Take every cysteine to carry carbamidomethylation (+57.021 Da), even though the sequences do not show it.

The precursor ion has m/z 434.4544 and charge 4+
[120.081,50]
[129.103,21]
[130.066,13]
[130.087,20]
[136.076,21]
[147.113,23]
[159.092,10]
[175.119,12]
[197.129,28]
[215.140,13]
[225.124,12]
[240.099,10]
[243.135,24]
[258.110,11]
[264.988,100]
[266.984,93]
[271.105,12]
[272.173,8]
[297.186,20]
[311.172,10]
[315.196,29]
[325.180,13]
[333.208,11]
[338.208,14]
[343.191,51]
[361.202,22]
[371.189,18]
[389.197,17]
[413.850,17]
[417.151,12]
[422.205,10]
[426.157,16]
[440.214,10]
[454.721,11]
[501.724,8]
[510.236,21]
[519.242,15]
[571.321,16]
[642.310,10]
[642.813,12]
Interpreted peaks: 147.113 is y1 +K, 571.321 is y5, 519.242 is y8^2+ +E(k)WI, 642.310 is y10^2+ +FV, 129.103 is y1-18, 130.087 is y1-17, 343.191 is y3-17, 510.236 is y8-18^2+, 271.105 is b3-18, 120.081 is immonium F, 136.076 is immonium Y, 159.092 is immonium W, 642.813 is y10^2+ 13C
Call: NSSYFVEWIPNNVK with a potassium ion in place of a proton (+37.956 Da) (unlocalised), probability 0.40; alternatively another sequence or form, probability 0.60
Neutral mass: 1733.788 Da

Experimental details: The sample comes from Homo sapiens. Recorded for this sample: strain: A375 melanoma cell line; material: cells; extract: streptavidin enrichment of biotinylated proteins. The peptides come from proteins digested with trypsin. Setup: Q Exactive, HCD.